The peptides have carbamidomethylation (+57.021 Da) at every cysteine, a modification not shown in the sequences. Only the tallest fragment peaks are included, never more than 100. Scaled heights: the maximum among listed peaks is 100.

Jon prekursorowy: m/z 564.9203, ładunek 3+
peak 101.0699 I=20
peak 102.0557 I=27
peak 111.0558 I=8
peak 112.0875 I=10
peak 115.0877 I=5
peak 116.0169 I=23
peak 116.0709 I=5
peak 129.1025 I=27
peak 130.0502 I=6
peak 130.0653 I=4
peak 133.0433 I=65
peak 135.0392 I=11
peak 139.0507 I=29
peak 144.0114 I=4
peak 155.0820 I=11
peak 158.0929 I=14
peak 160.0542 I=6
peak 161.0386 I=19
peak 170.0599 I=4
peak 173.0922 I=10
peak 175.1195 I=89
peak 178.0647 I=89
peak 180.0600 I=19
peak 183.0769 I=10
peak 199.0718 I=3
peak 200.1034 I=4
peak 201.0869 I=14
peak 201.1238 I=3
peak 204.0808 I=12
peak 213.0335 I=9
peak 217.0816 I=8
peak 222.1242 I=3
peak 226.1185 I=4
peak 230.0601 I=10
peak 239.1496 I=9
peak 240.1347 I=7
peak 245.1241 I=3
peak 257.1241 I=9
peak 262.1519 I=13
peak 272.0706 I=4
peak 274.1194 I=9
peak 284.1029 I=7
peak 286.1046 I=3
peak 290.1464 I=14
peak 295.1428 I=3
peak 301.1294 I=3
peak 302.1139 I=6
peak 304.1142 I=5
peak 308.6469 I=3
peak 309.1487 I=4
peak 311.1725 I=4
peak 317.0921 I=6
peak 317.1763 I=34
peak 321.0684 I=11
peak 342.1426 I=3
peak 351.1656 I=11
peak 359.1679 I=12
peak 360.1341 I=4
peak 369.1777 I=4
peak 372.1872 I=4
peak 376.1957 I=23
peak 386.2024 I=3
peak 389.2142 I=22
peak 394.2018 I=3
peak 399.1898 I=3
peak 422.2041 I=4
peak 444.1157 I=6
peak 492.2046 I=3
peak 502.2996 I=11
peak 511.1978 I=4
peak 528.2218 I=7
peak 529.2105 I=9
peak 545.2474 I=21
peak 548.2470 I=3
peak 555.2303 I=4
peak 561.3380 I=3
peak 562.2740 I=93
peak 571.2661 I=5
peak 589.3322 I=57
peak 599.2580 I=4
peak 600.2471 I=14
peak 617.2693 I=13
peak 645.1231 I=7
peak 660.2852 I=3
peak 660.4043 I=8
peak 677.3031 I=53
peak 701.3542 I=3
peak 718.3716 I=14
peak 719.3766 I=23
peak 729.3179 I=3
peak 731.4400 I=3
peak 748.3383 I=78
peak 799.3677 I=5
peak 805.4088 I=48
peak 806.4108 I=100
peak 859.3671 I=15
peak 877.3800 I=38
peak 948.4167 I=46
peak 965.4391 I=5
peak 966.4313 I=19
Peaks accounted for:
y1 +R	175.1195
y2 +S	262.1519
y3 +N	376.1957
y4 +W	562.2740
y5 +D	677.3031
y6 +A	748.3383
y7 +E	877.3800
y8 +A	948.4167
b3 +QKE	386.2024
b5 +CA	617.2693
y1-NH3	158.0929
y2-NH3	245.1241
y3-NH3	359.1679
y4-NH3	545.2474
y7-H2O	859.3671
b2-H2O	239.1496
b2-NH3	240.1347
b3-NH3	369.1777
b4-H2O	528.2218
b4-NH3	529.2105
b5-H2O	599.2580
b5-NH3	600.2471
a1	101.0699
internal-CAQ	360.1341
immonium E	102.0557
immonium R-NH3	112.0875
immonium C(cam)	133.0433
Best hit: QKECAQAEADWNSR 99%
PTMs: only the fixed ones
Theoretical neutral mass: 1691.7322 Da
Error: +4.1 ppm
Measured neutral mass: 1691.739 Da
Order taken from the database: Q1-E3, C4-A5

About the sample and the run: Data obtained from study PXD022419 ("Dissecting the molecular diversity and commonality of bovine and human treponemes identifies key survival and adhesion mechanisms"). Sample details: material: cell pellet. Digestion was done with trypsin. Spectra were acquired on Q Exactive.